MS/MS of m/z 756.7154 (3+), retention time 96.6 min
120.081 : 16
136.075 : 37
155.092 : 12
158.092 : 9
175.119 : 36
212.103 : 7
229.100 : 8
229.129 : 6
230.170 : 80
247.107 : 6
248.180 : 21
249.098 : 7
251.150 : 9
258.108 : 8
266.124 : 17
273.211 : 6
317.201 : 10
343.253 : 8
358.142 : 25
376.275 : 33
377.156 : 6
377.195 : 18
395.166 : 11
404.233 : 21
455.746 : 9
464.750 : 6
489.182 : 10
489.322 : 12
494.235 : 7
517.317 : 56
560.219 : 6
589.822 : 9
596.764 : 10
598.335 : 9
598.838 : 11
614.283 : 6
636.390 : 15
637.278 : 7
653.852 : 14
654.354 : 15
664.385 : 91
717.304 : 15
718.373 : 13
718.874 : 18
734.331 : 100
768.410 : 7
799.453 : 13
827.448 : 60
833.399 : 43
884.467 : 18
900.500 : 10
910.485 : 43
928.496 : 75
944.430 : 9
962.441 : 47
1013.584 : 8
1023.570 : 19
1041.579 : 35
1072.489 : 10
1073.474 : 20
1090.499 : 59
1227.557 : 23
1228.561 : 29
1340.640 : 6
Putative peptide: [+229.1629]-SSLFYTLHQEVPMEMAR (0.99)
Modified residues: a TMT 6/10/11-plex tag on the N-terminus
Precursor error: -1.7 ppm
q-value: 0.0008
Protein match: SD17025p (Dmel\CG7632, Q9VP50)
Species: Drosophila melanogaster
Observed mass: 2267.124 Da
Residues the ladder does not order: M13-E14, M15-A16
What each peak is: 120.081: imm(F), 136.075: imm(Y), 158.092: y1-NH3, 175.119: y1, 229.100: int(PM), 229.129: y2-NH3, 230.170: whole tag, 251.150: int(LH), 258.108: int(QE), 266.124: int(HQ), 317.201: b1, 358.142: int(PME), 377.156: int(HQE-H2O), 377.195: y3, 395.166: int(HQE), 404.233: b2, 489.182: int(PMEM), 489.322: a3, 494.235: int(HQEV), 517.317: b3, 560.219: int(PMEMA), 589.822: b8²⁺, 614.283: y10²⁺, 636.390: a4, 637.278: y5, 653.852: b9²⁺, 654.354: b9²⁺ isotope, 664.385: b4, 717.304: y6-NH3, 718.373: b10²⁺, 718.874: b10²⁺ isotope, 734.331: y6, 799.453: a5, 827.448: b5, 833.399: y7, 900.500: a6, 910.485: b6-H2O, 928.496: b6, 944.430: y8-H2O, 962.441: y8, 1013.584: a7, 1023.570: b7-H2O, 1041.579: b7, 1072.489: y9-H2O, 1073.474: y9-NH3, 1090.499: y9, 1227.557: y10, 1228.561: y10 isotope, 1340.640: y11

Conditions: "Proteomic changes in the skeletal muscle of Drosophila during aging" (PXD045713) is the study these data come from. Sample species: Drosophila melanogaster. Experimental condition: run type: fraction series; strain: w1118; material: thorax (skeletal muscle), male; mixed conditions: age 1 week and 8 weeks; fraction: 3. Protein digestion was performed with trypsin. The instrument was Orbitrap Fusion, and the fragmentation method was HCD.